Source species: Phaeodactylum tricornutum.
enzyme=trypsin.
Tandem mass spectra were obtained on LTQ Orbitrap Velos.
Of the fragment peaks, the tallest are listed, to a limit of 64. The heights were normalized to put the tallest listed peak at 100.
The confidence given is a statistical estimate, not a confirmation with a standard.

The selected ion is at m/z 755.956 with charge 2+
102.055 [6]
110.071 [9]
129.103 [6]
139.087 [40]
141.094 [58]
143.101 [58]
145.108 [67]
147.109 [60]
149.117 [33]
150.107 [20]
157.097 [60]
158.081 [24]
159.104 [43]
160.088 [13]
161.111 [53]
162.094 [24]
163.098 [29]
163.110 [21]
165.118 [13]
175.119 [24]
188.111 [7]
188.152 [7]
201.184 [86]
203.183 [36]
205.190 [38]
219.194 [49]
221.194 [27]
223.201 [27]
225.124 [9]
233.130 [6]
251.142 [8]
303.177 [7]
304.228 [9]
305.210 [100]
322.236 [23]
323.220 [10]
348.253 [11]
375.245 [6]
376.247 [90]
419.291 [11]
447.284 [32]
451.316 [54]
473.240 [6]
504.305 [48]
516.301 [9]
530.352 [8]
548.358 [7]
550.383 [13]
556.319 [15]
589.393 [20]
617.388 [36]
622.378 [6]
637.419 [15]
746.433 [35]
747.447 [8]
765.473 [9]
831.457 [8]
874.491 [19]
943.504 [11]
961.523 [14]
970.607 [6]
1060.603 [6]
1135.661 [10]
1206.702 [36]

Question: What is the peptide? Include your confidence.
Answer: [iTRAQ8plex]-AAGLEQSVK[iTRAQ8plex]
Match probability: 0.99

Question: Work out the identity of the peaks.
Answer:
102.055: imm E
305.210: tag ion
348.253: a1
376.247: b1
419.291: a2
447.284: b2
451.316: y1
504.305: b3
550.383: y2
589.393: a4
617.388: b4
637.419: y3
746.433: b5
747.447: parent-NH3 2+
765.473: y4
874.491: b6
943.504: b7-H2O
961.523: b7
1060.603: b8
1135.661: y8